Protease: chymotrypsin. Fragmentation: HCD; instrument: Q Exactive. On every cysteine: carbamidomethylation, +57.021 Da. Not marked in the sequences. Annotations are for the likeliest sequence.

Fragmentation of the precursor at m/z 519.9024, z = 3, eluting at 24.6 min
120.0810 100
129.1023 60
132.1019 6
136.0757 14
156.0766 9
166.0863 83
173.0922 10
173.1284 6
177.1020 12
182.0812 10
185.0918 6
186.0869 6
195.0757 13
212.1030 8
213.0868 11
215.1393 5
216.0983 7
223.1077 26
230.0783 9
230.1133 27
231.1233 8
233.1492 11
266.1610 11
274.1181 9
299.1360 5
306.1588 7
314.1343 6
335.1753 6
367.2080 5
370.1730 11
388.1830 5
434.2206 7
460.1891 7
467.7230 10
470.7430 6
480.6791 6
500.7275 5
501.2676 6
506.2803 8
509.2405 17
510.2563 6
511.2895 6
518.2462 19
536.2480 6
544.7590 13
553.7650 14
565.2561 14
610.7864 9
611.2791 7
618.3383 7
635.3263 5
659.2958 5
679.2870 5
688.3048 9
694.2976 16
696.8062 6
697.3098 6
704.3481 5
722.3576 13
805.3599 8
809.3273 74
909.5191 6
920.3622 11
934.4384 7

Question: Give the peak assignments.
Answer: 166.0863: y1 | 223.1077: y2 | 266.1610: b2 | 367.2080: b3 | 635.3263: b6 | 722.3576: b7 | 934.4384: b9 | 467.7230: b9²⁺ | 518.2462: b10²⁺ | 553.7650: b11²⁺ | 610.7864: b12²⁺ | 696.8062: b14²⁺ | 704.3481: b7-H2O | 509.2405: b10-H2O²⁺ | 544.7590: b11-H2O²⁺ | 659.2958: b13-H2O²⁺ | 173.0922: internal TA | 185.0918: internal SP | 186.0869: internal AN | 212.1030: internal PN | 213.0868: internal PD | 230.0783: internal ND | 299.1360: internal PNS | 314.1343: internal PDT | 370.1730: internal TGPN | 120.0810: imm. F | 697.3098: b14²⁺ M+1

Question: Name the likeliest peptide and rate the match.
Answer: KHTGPNSPDTANDGF
Certainty: secure, 99%

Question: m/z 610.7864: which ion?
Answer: The peak at m/z 610.7864 is assigned to b12²⁺, which represents the first 12 residues (KHTGPNSPDTAN), charge 2+.

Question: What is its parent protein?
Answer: Heterogeneous nuclear ribonucleoprotein H (HNRNPH1, P31943), residues 98 to 112; number of other genes with the same peptide: 1.

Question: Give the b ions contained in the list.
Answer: b2, b3, b6, b7, b9, b10, b11, b12 and b14.

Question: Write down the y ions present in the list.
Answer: y1 and y2.